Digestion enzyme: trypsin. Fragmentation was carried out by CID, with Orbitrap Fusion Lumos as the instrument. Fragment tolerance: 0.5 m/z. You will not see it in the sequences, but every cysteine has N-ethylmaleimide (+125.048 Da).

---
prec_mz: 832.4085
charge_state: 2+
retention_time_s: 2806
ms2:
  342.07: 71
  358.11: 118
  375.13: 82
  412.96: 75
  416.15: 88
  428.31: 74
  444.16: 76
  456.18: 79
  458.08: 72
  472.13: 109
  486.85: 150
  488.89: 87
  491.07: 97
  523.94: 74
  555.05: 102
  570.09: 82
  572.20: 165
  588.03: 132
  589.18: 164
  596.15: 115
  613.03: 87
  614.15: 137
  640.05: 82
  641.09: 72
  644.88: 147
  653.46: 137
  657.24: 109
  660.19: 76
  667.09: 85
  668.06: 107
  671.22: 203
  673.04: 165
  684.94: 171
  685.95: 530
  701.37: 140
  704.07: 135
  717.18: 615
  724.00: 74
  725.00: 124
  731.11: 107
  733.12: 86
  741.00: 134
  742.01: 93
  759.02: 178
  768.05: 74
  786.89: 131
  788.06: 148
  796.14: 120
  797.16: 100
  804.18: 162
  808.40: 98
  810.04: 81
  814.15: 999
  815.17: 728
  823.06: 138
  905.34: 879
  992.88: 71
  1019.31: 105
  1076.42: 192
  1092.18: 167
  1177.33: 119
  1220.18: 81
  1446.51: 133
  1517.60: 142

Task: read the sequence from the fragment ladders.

Precursor m/z = 832.4085, charge = 2+, neutral mass = 1662.802 Da.

In the y series, reading runs from the C-terminus and begins at water plus a proton (19.018):
y? 444.16: +425.14 = a gap, left open
y? 572.20: +128.04 = K/Q
y? 671.22: +99.02 = V
y? 808.40: +137.18 = H
y? 905.34: +96.94 = P
y? 1019.31: +113.97 = N
y? 1076.42: +57.11 = G
y? 1177.33: +100.91 = T
Remaining mass between the last y ion and MH+: 486.48 = a gap, left open

b ladder (N-terminus first), start = proton (1.007):
b? 486.85: +485.84 = a gap, left open
b? 588.03: +101.18 = T
b? 759.02: +170.99 = maybe G + N; order not shown
b? 1092.18: +333.16 = maybe F + W, or M(+15.99) + W; order not shown
b? 1220.18: +128.00 = K/Q
b? 1446.51: +226.33 = maybe E + P, or L/I + L/I; order not shown
b? 1517.60: +71.09 = A
How far from the last b ion to MH+ minus water? 128.20 = K/Q

So far the sequence reads <485.84>TGNPHV(K/Q)<226.33>A(K/Q), with masses in place of the unread parts.

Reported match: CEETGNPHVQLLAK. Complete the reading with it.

C(nem)EE weighs 486.142, for the gap of 485.84.
LL weighs 226.168, for the gap of 226.33.
Whole peptide: calculated 1662.804 Da, measured 1662.802.

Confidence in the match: almost certain, 99%
Identified fragments: 444.16 y4 | 486.85 b3 | 572.20 y5 | 588.03 b4 | 589.18 y11²⁺ | 644.88 b5 or y12-H2O²⁺ | 667.09 b11²⁺ | 671.22 y6 | 731.11 a6 | 741.00 b6-H2O | 759.02 b6 | 808.40 y7 | 823.06 precursor-H2O²⁺ | 905.34 y8 | 1019.31 y9 | 1076.42 y10 | 1092.18 b9 | 1177.33 y11 | 1220.18 b10 | 1446.51 b12 | 1517.60 b13